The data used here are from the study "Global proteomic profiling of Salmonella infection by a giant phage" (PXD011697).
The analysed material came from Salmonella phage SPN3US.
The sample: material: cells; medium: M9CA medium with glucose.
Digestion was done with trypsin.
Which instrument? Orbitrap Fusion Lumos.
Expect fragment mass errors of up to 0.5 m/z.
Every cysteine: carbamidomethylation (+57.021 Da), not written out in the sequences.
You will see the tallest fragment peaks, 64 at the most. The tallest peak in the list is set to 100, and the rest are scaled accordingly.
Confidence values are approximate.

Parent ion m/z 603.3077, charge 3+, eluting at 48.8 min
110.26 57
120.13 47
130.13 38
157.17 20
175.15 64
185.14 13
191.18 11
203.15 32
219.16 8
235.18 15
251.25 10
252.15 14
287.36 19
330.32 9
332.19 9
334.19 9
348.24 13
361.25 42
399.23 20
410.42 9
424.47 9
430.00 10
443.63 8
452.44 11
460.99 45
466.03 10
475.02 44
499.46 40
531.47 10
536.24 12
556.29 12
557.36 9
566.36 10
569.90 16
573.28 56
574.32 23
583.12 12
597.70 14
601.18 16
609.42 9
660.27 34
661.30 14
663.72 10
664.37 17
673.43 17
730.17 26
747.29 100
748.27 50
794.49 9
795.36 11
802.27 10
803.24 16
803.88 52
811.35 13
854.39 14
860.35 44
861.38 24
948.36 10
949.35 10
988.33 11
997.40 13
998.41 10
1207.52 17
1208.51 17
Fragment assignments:
175.15 y1 +R
361.25 y3 +SV
573.28 y5 +PD
287.36 y5^2
660.27 y6 +S
747.29 y7 +S
860.35 y8 +L
997.40 y9 +H
499.46 y9^2
1207.52 y11 +PL
803.88 y14^2 +FNH
536.24 y14^3
854.39 y15^2 +T
569.90 y15^3
203.15 b2 +TT
601.18 b5 +FNH
811.35 b7 +PL
948.36 b8 +H
475.02 b8^2
531.47 b9^2 +L
157.17 y1-18
185.14 b2-18
332.19 b3-18
609.42 b11-18^2
556.29 y5-17 or y10^2
730.17 y13^2 or y7-17
794.49 y14-18^2 or b7-17
110.26 immonium H
120.13 immonium F
574.32 y5 13C
661.30 y6 13C
748.27 y7 13C
861.38 y8 13C
998.41 y9 13C
Match: TTFNHPLHLSSPDSVR, 0.99
Matched intensity: 70% | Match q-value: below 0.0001 | Neutral mass: 1806.901 Da